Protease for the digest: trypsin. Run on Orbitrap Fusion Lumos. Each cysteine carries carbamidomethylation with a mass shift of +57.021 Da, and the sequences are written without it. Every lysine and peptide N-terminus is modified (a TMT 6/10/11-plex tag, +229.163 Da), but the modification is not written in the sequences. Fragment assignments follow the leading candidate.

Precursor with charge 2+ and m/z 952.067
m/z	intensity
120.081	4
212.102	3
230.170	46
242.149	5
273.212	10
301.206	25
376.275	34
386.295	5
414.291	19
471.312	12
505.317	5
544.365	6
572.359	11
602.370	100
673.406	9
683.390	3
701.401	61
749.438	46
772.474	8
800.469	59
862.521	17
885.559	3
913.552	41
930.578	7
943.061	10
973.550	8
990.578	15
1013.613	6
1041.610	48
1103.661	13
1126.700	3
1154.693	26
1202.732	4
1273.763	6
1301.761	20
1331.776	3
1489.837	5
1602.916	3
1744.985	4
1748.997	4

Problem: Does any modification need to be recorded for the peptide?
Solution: Nope.

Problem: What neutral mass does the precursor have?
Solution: 1902.119 Da = 2 × (m/z − 1.00728).

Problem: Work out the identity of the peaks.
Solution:
y3: 602.370
b5: 701.401
b6: 800.469
b8: 1041.610
y4: 749.438
cleaved tag: 230.170
b7: 913.552
y1: 376.275
b9: 1154.693
b1: 301.206
b10: 1301.761
b2: 414.291
y5: 862.521
y6: 990.578
y7: 1103.661
b3: 471.312
b4: 572.359
p-H2O++: 943.061
a1: 273.212
a5: 673.406
a6: 772.474
y6-NH3: 973.550
a8: 1013.613
a4: 544.365
a10: 1273.763
a2: 386.295
y11: 1489.837
IQ internal: 242.149
y2: 505.317
y8: 1202.732
immonium F: 120.081
a7: 885.559
a9: 1126.700
b5-H2O: 683.390
y12: 1602.916
y9: 1331.776

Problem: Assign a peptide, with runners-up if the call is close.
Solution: ALGTEVIQLFPEK
Chance of being right: 99%

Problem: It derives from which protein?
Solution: Apoptosis inducing factor mitochondria associated 1 (AIFM1, A0ABI7W2A8), residues 342 to 354 (other genes whose proteins hold it: 1).

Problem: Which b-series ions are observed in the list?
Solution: b1, b2, b3, b4, b5, b6, b7, b8, b9 and b10.